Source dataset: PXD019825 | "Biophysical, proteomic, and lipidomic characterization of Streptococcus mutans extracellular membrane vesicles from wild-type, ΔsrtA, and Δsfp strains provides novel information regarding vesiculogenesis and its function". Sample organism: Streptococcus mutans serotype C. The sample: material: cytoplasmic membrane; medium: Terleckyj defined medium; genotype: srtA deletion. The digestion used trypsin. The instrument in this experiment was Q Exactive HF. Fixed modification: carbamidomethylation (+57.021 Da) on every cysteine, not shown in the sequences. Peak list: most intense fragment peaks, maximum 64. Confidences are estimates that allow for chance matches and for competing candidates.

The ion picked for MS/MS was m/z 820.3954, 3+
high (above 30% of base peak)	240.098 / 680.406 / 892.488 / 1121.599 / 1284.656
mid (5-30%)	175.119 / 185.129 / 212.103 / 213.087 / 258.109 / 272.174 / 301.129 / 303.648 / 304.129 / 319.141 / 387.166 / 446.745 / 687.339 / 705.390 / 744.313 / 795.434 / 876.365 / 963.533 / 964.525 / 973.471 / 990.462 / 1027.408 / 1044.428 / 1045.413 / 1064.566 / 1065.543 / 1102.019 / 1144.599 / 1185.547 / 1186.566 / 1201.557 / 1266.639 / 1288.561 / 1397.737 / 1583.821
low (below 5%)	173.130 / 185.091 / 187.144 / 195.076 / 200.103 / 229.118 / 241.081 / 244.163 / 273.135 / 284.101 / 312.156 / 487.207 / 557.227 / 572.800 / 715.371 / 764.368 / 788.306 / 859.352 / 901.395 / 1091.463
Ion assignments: 175.119 y1 +R, 680.406 y5, 795.434 y6 +D, 892.488 y7 +P, 446.745 y7 2+, 963.533 y8 +A, 1064.566 y9 +T, 1121.599 y10 +G, 1284.656 y11 +Y, 1397.737 y12 +I, 1583.821 y13 +W, 258.109 b2 +EQ, 876.365 b7, 1266.639 y11-H2O, 240.098 b2-H2O, 241.081 b2-NH3, 387.166 b3-H2O, 744.313 b6-H2O, 1044.428 b8-H2O, 1045.413 b8-NH3, 185.091 internal PD-CO, 213.087 internal PD, 273.135 internal NW-CO, 301.129 internal NW, 319.141 internal FGN, 487.207 internal WNW
Proposed sequence: EQFGNWNWIYGTAPDYTIKR (99%)
Molecular formula: C115H159N29O32
Calculated mass: 2458.1706 Da
Matched intensity: 72%
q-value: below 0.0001
Protein: lipoate--protein ligase (IGS65_008310, A0AAX1K295)
Residues: 231-250
Order taken from the database: E1-Q2, F3-N7, Y16-K19